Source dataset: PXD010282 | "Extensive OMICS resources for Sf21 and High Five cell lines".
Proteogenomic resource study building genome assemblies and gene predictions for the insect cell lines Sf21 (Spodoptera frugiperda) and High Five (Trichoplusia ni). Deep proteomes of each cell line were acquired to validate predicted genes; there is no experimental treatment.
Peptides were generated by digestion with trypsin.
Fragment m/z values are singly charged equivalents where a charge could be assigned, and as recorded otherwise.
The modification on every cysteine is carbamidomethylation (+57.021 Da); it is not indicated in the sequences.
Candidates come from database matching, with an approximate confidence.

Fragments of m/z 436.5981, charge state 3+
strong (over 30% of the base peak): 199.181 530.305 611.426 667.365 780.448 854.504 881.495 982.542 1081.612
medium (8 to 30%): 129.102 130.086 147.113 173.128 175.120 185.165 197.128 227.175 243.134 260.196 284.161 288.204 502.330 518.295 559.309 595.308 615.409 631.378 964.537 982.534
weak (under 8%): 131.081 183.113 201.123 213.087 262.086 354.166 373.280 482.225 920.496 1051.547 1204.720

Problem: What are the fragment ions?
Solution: {"173.128": "VT-CO internal", "175.120": "y1", "183.113": "VT-H2O internal", "199.181": "a2", "201.123": "VT internal", "227.175": "b2", "288.204": "y2", "530.305": "y4", "667.365": "y5", "780.448": "y6", "881.495": "y7", "964.537": "y8-H2O", "982.542": "y8", "1081.612": "y9"}

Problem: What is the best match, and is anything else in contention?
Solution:
- LLVTTLHQNLR, 99%